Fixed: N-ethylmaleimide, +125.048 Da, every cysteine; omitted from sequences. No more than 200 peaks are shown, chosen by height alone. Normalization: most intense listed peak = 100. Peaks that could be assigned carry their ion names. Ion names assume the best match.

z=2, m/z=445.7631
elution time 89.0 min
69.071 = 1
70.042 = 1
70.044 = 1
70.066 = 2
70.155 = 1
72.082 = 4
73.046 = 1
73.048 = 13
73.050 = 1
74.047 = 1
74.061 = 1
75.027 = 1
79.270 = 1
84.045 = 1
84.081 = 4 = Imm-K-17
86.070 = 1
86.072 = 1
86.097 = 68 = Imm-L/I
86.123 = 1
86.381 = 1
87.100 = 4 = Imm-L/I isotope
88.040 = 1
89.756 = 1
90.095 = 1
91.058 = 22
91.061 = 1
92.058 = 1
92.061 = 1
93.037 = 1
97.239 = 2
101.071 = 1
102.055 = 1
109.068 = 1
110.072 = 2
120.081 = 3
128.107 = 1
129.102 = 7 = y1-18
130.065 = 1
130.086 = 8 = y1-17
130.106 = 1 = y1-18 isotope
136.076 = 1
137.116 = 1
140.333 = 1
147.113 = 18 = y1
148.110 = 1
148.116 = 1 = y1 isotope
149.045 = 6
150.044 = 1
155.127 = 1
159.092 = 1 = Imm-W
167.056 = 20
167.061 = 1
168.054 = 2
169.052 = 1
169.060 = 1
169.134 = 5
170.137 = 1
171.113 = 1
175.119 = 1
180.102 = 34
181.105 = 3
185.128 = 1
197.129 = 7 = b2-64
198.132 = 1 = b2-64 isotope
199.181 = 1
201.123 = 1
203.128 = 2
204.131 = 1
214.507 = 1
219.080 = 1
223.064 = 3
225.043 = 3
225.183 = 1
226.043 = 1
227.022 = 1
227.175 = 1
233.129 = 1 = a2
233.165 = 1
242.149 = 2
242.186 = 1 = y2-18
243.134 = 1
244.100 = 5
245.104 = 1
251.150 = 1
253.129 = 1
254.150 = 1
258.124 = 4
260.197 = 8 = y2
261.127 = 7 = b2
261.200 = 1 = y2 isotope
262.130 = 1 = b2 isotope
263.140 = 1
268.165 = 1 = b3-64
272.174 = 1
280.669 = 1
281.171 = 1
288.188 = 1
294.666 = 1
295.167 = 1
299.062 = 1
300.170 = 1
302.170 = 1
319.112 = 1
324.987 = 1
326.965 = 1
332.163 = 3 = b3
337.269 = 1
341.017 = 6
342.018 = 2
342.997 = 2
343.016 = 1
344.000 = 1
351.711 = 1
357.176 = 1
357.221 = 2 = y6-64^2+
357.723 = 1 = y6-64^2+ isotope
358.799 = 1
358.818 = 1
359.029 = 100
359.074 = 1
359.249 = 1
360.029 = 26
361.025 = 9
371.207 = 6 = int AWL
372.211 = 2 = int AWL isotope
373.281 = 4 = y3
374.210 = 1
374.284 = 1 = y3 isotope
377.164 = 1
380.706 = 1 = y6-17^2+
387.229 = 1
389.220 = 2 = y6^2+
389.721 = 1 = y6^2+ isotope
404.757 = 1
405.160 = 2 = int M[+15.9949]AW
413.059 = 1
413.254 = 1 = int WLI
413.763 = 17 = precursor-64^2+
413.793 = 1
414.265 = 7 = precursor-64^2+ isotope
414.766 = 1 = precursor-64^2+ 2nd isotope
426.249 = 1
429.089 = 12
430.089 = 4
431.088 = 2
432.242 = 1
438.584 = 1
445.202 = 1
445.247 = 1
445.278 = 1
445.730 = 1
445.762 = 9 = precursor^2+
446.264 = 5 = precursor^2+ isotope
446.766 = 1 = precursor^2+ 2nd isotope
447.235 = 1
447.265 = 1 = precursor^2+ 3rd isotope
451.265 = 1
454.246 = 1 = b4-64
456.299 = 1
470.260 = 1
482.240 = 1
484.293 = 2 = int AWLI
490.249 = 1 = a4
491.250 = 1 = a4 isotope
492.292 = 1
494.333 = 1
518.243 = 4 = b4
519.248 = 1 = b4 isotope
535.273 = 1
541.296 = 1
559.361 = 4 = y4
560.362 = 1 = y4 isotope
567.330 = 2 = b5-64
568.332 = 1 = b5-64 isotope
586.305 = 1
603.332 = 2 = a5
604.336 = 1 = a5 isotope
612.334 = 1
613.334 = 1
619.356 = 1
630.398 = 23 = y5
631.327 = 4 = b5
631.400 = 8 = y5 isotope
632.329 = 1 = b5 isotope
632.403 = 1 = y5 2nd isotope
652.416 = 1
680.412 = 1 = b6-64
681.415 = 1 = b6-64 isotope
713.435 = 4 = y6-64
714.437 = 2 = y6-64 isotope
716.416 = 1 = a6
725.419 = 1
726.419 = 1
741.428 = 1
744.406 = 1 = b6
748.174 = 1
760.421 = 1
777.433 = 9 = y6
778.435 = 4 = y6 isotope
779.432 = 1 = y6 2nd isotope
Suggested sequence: LM[+15.9949]AWLIK [99%]
Modified residues: oxidation on M2
Elemental formula: C43H71N9O9S
Calculated mass: 889.5095 Da
Intensity explained: 44%
Backbone bonds with an ion: 6 of 6
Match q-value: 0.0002
Protein: GTPase-GDP dissociation stimulator vimar (vimar, A1Z6S7)
Position in protein: 470-476
Taxon: Drosophila melanogaster
Measured neutral mass: 889.512 Da
Stretches of unproven order: none

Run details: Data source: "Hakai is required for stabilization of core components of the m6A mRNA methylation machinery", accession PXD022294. The sample material stems from Drosophila melanogaster. Recorded for this sample: strain: S2R+; material: cells; silac mix: Hakai knockdown (heavy) vs lacZ control knockdown (light), forward. The proteins were cleaved with trypsin. Setup: Q Exactive Plus, HCD.